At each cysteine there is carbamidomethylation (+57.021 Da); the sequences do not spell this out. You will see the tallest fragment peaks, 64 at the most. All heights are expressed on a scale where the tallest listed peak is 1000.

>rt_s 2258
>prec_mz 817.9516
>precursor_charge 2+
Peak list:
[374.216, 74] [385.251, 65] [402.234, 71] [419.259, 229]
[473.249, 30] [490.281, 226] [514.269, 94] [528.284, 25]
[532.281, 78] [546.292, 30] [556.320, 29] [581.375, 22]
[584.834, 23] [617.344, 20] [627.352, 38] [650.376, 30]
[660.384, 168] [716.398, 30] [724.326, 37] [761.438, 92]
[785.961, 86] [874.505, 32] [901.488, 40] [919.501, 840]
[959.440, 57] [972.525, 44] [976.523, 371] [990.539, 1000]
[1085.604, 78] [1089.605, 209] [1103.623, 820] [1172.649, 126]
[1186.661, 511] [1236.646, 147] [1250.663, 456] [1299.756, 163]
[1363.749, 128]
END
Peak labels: 490.281: y4 | 660.384: y6 +GI | 761.438: y7 +T | 919.501: y9 +TG | 990.539: y10 +A | 1103.623: y11 +L | 1250.663: y12 +M(ox) | 1363.749: y13 +I | 385.251: b4 | 532.281: b5 +M(ox) | 716.398: b7 +LA | 473.249: y4-NH3 | 901.488: y9-H2O | 972.525: y10-H2O | 1085.604: y11-H2O | 1186.661: y12-CH4SO | 514.269: b5-H2O | 627.352: b6-H2O
Rank 1: ATVIM(ox)LATGTGIAPFR, almost certain, 99%
Modifications: oxidation on M5 | Chemical formula: C73H123N19O21S | Calculated monoisotopic mass: 1633.8862 Da | Precursor error: +1.5 ppm | Share of listed intensity explained: 73% | Backbone bonds with an ion: 8 of 15 | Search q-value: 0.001 | Measured neutral mass: 1633.889 Da

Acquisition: The origin of the sample is Arabidopsis thaliana. Experimental condition: strain: Col-0; time: 2.5 weeks growth; medium: soil, 16 hour photoperiod. Digestion of the proteins employed trypsin. Mass spectrometer: Q Exactive.